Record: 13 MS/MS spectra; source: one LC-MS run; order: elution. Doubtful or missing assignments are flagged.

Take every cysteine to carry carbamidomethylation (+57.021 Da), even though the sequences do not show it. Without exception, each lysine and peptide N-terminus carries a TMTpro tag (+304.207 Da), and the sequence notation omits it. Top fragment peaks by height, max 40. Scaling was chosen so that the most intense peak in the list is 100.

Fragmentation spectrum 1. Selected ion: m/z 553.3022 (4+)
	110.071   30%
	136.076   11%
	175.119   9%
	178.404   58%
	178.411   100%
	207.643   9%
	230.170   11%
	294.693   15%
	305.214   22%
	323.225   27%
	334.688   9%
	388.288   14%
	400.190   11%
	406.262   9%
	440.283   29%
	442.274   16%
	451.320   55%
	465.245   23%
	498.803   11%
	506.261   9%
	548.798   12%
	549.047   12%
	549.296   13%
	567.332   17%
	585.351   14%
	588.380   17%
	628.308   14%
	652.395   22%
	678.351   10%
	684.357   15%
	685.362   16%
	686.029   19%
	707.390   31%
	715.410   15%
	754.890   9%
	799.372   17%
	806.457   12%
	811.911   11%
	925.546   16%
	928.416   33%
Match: HTPASHPDHPLLQDALR selected as M+1, toss-up, 50%
Fragment annotation: 110.071 [immonium H], 175.119 [y1], 305.214 [whole tag], 442.274 [b1], 548.798 [precursor-17^4], 549.047 [precursor-17^4+i], 549.296 [precursor-17^4+2i], 715.410 [y6], 925.546 [y8]

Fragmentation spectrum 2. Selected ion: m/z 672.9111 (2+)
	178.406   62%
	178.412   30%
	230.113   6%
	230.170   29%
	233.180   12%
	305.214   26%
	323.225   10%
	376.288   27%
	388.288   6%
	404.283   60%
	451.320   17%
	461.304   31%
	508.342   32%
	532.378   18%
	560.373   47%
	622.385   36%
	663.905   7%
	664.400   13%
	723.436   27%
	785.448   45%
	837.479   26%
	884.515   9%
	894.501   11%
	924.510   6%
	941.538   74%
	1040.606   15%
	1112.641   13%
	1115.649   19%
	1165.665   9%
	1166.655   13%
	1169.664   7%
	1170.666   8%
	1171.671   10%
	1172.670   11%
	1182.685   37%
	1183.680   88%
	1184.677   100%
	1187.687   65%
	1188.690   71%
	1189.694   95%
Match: VGVYNGK, near certain, 99%
Explained intensity: 42%
Protein: Small ribosomal subunit protein uS19 (RPS15, P62841)
Position in protein: 94-100
Order not shown by the fragments: none
Fragment annotation: 305.214 [whole tag], 376.288 [a1], 404.283 [b1], 451.320 [y1], 461.304 [b2], 508.342 [y2], 532.378 [a3], 560.373 [b3], 622.385 [y3], 663.905 [precursor-18^2], 664.400 [precursor-17^2], 723.436 [b4], 785.448 [y4], 837.479 [b5], 884.515 [y5], 894.501 [b6], 924.510 [y6-17], 941.538 [y6]

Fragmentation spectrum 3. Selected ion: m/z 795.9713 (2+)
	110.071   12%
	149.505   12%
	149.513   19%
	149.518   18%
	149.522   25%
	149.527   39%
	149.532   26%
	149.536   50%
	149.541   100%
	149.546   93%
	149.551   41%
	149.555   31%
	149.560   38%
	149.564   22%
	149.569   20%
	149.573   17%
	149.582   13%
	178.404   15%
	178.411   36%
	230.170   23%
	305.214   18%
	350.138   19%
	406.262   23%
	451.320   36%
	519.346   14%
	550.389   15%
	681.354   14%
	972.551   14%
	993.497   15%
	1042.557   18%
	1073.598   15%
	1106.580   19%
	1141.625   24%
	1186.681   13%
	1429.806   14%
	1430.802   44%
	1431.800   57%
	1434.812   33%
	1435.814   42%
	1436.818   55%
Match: TLTGNSYVK, toss-up, 55%
Fragment annotation: 305.214 [whole tag], 406.262 [b1], 451.320 [y1], 519.346 [b2], 550.389 [y2]

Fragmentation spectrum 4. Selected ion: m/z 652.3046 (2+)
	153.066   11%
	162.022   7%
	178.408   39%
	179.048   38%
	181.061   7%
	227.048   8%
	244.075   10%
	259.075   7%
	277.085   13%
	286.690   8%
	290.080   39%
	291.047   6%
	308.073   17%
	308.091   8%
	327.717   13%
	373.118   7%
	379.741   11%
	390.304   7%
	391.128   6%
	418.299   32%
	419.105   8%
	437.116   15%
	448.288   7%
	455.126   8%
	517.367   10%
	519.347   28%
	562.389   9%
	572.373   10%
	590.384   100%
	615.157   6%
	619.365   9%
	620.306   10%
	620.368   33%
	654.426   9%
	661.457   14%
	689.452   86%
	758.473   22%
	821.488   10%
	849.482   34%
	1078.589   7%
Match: LTAVCM(ox)EC, near certain, 99%
Explained intensity: 68%
Protein: Thymidine kinase, cytosolic (TK1, P04183)
Position in protein: 149-156
Order not shown by the fragments: none
Fragment annotation: 179.048 [y1], 259.075 [int(M(ox)E-18)], 277.085 [int(M(ox)E)], 290.080 [y2-18], 308.073 [int(CM(ox))], 308.091 [y2], 390.304 [a1], 391.128 [y3-64], 418.299 [b1], 437.116 [y3-18], 455.126 [y3], 519.347 [b2], 562.389 [a3], 572.373 [b3-18], 590.384 [b3], 615.157 [y4], 620.306 [precursor-64^2], 661.457 [a4], 689.452 [b4], 821.488 [a5], 849.482 [b5]

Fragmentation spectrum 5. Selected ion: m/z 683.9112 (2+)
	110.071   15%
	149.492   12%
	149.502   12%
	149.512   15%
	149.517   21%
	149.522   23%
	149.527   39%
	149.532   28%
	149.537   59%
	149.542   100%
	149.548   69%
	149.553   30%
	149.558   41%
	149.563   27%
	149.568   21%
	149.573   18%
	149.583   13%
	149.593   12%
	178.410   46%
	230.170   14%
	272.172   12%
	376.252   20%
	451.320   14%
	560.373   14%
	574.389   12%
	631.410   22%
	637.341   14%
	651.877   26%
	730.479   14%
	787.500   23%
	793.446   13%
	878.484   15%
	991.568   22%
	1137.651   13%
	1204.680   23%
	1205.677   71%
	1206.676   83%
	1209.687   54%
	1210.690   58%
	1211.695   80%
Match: ALAAVGPPNPR, very likely, 90%
Explained intensity: 13%
Protein: Integrator complex subunit 13 (INTS13, Q9NVM9)
Position in protein: 104-114
Order not shown by the fragments: P7-N9, P10-R11
Fragment annotation: 272.172 [y2], 376.252 [b1], 560.373 [b3], 631.410 [b4], 637.341 [y6], 730.479 [b5], 787.500 [b6], 878.484 [y9], 991.568 [y10]

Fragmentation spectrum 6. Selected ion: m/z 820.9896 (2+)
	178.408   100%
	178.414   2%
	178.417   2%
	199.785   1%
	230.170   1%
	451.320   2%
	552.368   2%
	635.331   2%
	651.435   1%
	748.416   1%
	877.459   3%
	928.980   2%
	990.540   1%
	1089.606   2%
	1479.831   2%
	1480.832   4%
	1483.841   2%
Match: SQDLELVTK, very likely, 90%
Explained intensity: 11%
Protein: DNA fragmentation factor subunit alpha (DFFA, O00273)
Position in protein: 257-265
Order not shown by the fragments: S1-D3
Fragment annotation: 451.320 [y1], 552.368 [y2], 635.331 [b3], 651.435 [y3], 748.416 [b4], 877.459 [b5], 990.540 [b6], 1089.606 [b7]

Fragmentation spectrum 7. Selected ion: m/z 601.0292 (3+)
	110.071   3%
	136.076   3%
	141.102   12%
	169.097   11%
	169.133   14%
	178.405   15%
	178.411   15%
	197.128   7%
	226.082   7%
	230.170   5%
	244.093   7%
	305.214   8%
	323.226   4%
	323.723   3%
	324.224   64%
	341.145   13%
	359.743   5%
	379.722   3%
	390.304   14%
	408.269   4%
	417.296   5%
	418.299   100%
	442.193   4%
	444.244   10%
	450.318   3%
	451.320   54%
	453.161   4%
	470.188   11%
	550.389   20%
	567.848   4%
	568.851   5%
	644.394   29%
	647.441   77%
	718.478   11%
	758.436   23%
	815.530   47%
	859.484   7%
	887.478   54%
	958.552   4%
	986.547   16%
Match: IPENEVPAPVK, near certain, 99%
Explained intensity: 88%
Protein: Intersectin-1 (ITSN1, Q15811)
Position in protein: 804-814
Order not shown by the fragments: P2-E3
Fragment annotation: 141.102 [int(PA-28)], 169.097 [int(PA)], 169.133 [int(VP-28)], 197.128 [int(VP)], 226.082 [int(EN-18)], 244.093 [int(EN)], 305.214 [whole tag], 324.224 [y3^2], 341.145 [int(PEN)], 359.743 [y4^2], 390.304 [a1], 408.269 [y5^2], 418.299 [b1], 451.320 [y1], 470.188 [int(PENE)], 550.389 [y2], 644.394 [b3], 647.441 [y3], 718.478 [y4], 758.436 [b4], 815.530 [y5], 859.484 [a5], 887.478 [b5], 958.552 [a6], 986.547 [b6]

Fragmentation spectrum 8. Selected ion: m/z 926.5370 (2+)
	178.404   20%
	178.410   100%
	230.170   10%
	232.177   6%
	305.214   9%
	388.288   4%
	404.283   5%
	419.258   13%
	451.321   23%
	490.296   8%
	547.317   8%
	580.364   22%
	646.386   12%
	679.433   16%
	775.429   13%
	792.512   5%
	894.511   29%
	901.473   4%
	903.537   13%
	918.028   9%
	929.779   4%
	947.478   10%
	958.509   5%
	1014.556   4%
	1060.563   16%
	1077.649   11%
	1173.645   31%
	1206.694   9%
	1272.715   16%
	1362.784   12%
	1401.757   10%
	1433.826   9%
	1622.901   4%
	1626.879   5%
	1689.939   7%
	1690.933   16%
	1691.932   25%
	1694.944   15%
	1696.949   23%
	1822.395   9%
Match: NAGVEGS(fo)LIVEK, very likely, 85%
Explained intensity: 46%
Protein: 60 kDa heat shock protein, mitochondrial (HSPD1, P10809)
Position in protein: 482-493
Order not shown by the fragments: G6-S7
Fragment annotation: 305.214 [whole tag], 419.258 [b1], 451.321 [y1], 490.296 [b2], 547.317 [b3], 580.364 [y2], 646.386 [b4], 679.433 [y3], 775.429 [b5], 792.512 [y4], 918.028 [precursor-17^2], 947.478 [b7], 1060.563 [b8], 1077.649 [y7], 1173.645 [b9], 1206.694 [y8], 1272.715 [b10], 1362.784 [y10], 1401.757 [b11], 1433.826 [y11]

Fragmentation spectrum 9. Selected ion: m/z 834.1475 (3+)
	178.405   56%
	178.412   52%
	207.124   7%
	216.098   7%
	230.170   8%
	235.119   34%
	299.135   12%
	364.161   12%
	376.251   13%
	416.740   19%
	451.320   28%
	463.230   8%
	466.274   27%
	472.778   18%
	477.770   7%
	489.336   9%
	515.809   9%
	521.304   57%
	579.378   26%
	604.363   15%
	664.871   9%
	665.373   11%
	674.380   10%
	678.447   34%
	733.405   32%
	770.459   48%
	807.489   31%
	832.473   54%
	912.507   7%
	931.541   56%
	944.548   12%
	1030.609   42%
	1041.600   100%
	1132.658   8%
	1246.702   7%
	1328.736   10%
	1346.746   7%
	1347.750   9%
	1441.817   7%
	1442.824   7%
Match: AIDEVVVTNTIPHEVQK, near certain, 99%
Explained intensity: 69%
Protein: Phosphoribosyl pyrophosphate synthase-associated protein 2 (PRPSAP2, O60256)
Position in protein: 314-330
Order not shown by the fragments: T8-T10
Fragment annotation: 207.124 [int(PH-28)], 216.098 [int(TN)], 235.119 [int(PH)], 364.161 [int(PHE)], 376.251 [b1], 451.320 [y1], 463.230 [int(PHEV)], 472.778 [y5^2], 489.336 [b2], 521.304 [y6^2], 579.378 [y2], 604.363 [b3], 678.447 [y3], 733.405 [b4], 807.489 [y4], 832.473 [b5], 931.541 [b6], 944.548 [y5], 1030.609 [b7], 1041.600 [y6], 1328.736 [b10-18], 1346.746 [b10], 1347.750 [b10+i], 1441.817 [b11-18], 1442.824 [b11-18+i]

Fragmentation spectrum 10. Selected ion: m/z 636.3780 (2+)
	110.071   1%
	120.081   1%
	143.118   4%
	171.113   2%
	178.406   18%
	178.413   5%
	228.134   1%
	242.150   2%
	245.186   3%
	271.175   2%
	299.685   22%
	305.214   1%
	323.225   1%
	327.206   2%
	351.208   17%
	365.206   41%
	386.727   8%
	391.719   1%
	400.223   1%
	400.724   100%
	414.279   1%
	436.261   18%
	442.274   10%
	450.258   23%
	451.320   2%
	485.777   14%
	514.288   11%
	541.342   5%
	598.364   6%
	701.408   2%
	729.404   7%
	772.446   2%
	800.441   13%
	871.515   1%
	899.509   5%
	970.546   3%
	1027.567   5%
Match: HVGMAVAGLL, near certain, 99%
Explained intensity: 62%
Protein: Proteasome subunit alpha type-3 (PSMA3, P25788)
Position in protein: 73-82
Order not shown by the fragments: none
Fragment annotation: 110.071 [immonium H], 143.118 [int(AV-28)], 171.113 [int(AV)], 228.134 [int(VAG)], 242.150 [int(AVA)], 245.186 [y2], 305.214 [whole tag], 391.719 [b5-18^2], 400.724 [b5^2], 414.279 [a1], 442.274 [b1], 450.258 [b6^2], 485.777 [b7^2], 514.288 [b8^2], 541.342 [b2], 598.364 [b3], 701.408 [a4], 729.404 [b4], 772.446 [a5], 800.441 [b5], 871.515 [a6], 899.509 [b6], 970.546 [b7], 1027.567 [b8]

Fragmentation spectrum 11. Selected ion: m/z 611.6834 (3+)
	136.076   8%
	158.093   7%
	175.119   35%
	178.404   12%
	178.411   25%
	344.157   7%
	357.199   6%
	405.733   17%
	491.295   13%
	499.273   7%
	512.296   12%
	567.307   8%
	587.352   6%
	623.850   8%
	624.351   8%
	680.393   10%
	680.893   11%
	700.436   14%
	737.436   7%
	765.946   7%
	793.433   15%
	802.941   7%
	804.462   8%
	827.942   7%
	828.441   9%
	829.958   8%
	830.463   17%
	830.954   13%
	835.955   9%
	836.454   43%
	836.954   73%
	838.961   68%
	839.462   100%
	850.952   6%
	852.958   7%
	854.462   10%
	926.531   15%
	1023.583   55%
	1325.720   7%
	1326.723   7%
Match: WYRPPELLLGER, near certain, 99%
Explained intensity: 38%
Protein: Cyclin-dependent kinase 9 (CDK9, P50750)
Position in protein: 193-204
Order not shown by the fragments: Y2-R3, P5-E6, L9-E11
Fragment annotation: 136.076 [immonium Y], 158.093 [y1-17], 175.119 [y1], 344.157 [y3-17], 405.733 [b3^2], 491.295 [b1], 512.296 [y9^2], 567.307 [b6^2], 587.352 [y5], 623.850 [b7^2], 624.351 [b7^2+i], 680.393 [b8^2], 680.893 [b8^2+i], 700.436 [y6], 793.433 [b3-17], 829.958 [b11^2], 926.531 [y8], 1023.583 [y9], 1325.720 [y11-17], 1326.723 [y11-17+i]

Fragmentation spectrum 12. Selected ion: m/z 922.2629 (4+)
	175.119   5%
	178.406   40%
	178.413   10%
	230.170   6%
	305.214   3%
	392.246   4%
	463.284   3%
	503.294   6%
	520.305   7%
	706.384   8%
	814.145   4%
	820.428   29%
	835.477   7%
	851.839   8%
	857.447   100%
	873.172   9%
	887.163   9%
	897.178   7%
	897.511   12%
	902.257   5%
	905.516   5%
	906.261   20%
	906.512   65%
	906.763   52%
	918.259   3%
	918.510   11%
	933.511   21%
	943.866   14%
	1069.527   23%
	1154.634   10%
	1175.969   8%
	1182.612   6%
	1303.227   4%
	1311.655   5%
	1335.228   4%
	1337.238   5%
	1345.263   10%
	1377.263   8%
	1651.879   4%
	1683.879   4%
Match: SAGWNIPMAKLYKELPDPQESIQR selected as M+2, near certain, 99%
Explained intensity: 52%
Protein: Serotransferrin (TF, Q29443)
Position in protein: 143-166
Order not shown by the fragments: P7-K13, P16-D17, P18-E20, S21-Q23
Fragment annotation: 175.119 [y1], 305.214 [whole tag], 392.246 [b1], 463.284 [b2], 503.294 [y4], 520.305 [b3], 706.384 [b4], 820.428 [b5], 857.447 [y7], 905.516 [a6], 906.512 [a6+i], 933.511 [b6], 1069.527 [y9], 1182.612 [y10], 1311.655 [y11]

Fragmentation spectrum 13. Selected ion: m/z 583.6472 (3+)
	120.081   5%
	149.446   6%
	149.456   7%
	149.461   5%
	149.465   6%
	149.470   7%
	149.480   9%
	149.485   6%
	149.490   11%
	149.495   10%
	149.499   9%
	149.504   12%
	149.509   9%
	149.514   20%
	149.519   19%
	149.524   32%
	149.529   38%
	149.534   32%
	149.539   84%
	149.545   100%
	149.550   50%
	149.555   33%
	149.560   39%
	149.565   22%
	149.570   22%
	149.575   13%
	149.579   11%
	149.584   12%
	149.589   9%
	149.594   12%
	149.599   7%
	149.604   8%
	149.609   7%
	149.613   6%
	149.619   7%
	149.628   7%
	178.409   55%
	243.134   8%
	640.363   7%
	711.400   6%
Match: ATYATSDFTLLEL, toss-up, 45%
Fragment annotation: 120.081 [immonium F], 243.134 [y2-18], 640.363 [b3], 711.400 [b4]

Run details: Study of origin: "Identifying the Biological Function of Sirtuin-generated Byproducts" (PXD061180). Biological source: Homo sapiens. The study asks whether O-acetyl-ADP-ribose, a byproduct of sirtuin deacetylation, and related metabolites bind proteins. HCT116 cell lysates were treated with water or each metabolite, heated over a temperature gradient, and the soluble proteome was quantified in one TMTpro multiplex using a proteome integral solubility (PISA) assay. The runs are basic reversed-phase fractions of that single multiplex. Recorded for this sample: strain: HCT116; material: cell lysate; extract: soluble fraction after 48-58 °C heat gradient; multiplexed treatments: water control, O-acetyl-ADP-ribose, ADP-ribose, nicotinamide, NAD, AMP (1 mM each). Digestion enzyme: trypsin. The peptide ions were fragmented by HCD; the mass spectrometer was Orbitrap Fusion Lumos.